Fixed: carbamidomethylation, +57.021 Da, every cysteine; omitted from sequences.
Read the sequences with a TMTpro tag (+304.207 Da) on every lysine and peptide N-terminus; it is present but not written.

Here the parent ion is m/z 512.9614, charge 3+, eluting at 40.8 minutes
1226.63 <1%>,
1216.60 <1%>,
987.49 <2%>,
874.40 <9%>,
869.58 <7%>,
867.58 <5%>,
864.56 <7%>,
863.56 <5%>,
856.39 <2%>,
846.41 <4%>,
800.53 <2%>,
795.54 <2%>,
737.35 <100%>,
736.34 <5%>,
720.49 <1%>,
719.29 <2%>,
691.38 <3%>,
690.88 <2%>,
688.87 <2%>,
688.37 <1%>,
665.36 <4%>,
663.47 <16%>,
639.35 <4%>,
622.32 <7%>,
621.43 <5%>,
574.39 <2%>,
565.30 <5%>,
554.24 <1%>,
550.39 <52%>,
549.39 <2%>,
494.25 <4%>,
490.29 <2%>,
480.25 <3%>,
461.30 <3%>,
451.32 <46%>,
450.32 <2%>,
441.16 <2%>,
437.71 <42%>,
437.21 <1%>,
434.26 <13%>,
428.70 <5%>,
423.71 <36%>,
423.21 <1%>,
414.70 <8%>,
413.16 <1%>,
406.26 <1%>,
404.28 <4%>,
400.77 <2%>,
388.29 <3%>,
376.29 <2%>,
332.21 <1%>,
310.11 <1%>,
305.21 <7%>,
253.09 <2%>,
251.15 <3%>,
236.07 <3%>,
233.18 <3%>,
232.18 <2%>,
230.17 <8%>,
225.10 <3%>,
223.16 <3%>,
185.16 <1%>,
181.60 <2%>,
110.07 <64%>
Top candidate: EMGDHLVK
Estimated probability: 99%
Mods: only the fixed ones | Formula: C55[13C]14H115N13[15N]4O19S | Precursor error: -0.2 ppm | Bonds covered: 7 of 7 | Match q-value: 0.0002 | From protein: 4-hydroxyphenylpyruvate dioxygenase (Hpd, P49429) | Protein positions: 81-88 | Measured neutral mass: 1535.862 Da
Ion assignments:
- 737.35: b4
- 110.07: imm H
- 550.39: y2
- 451.32: y1
- 437.71: b5^2
- 663.47: y3
- 434.26: b1
- 874.40: b5
- 305.21: cleaved tag
- 622.32: b3
- 565.30: b2
- 428.70: b5-H2O^2
- 494.25: b6^2
- 846.41: a5
- 251.15: int(HL)
- 223.16: int(HL-CO)
- 225.10: int(DH-CO)
- 856.39: b5-H2O
- 441.16: int(MGDH)
- 987.49: b6
- 253.09: int(DH)
- 400.77: y4^2
- 800.53: y4
- 310.11: int(GDH)
- 406.26: a1

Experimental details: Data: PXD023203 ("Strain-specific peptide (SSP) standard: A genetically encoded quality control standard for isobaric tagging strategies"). The sample under study is from Mus musculus. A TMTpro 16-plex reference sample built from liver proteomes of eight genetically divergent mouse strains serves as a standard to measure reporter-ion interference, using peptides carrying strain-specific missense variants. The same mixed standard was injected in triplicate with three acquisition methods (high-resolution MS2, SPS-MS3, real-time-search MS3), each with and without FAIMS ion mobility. Sample details: material: liver; mixed channels: liver from 8 mouse strains (129S1/SvImJ, A/J, C57BL/6J, CAST/EiJ, NOD/ShiLtJ, NZO/HlLtJ, PWK/PhJ, WSB/EiJ). The peptides come from proteins digested with trypsin. Fragmentation by HCD; spectra measured on Orbitrap Eclipse.